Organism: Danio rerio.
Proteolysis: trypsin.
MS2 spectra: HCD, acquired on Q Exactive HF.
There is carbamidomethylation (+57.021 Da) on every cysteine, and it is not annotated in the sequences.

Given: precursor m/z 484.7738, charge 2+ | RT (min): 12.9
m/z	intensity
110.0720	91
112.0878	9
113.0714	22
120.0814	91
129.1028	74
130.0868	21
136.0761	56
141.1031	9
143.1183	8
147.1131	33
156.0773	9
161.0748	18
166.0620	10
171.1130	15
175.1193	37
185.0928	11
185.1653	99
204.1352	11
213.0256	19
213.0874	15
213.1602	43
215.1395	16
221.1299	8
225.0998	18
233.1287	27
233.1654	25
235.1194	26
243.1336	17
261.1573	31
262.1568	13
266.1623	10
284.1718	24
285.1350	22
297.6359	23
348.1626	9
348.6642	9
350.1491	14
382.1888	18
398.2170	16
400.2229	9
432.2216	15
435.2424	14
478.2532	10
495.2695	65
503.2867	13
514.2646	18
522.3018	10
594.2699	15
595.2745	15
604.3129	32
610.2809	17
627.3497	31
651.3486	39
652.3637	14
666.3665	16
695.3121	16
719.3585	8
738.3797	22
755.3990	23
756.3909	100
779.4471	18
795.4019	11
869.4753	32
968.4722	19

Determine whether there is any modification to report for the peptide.
Nope.

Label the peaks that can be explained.
y1 +K at 147.11, y2 +H at 284.17, y4 +TE at 514.26, y5 +L at 627.35, y6 +E at 756.39, y7 +L at 869.48, y7^2 at 435.24, b2 +VL at 213.16, y1-H2O at 129.10, y1-NH3 at 130.09, y2-H2O at 266.16, y6-H2O at 738.38, a2 at 185.17, immonium H at 110.07

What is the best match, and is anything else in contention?
VLELTEHK, probability 99%

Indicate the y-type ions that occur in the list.
y1, y2, y4, y5, y6 and y7.

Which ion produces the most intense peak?
For m/z 756.3909, the assignment is y6: the last 6 residues (ELTEHK), charge 1+.